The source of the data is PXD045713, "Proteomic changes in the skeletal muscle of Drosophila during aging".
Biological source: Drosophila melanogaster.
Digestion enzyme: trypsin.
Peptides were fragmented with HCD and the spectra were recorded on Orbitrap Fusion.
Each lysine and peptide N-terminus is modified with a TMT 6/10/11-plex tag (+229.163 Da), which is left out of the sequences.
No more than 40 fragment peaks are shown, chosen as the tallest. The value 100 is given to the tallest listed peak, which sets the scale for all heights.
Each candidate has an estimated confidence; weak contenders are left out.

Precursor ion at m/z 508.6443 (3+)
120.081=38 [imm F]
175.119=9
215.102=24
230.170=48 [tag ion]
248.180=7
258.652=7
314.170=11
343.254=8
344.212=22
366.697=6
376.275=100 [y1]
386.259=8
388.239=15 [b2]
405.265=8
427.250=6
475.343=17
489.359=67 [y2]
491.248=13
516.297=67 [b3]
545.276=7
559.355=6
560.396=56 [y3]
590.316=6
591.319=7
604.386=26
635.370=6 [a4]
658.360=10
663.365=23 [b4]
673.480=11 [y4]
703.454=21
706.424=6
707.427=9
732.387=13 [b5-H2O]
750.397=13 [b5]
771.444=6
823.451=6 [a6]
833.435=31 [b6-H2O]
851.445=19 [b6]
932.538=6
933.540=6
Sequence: SAQFSTLAIK
Confidence in the match: 0.99
Other contenders: nothing close
Modifications: only the fixed ones | Chemical formula: C64[13C]8H120N14[15N]2O19 | Precursor mass error: -0.9 ppm | Stretches of unproven order: S1-A2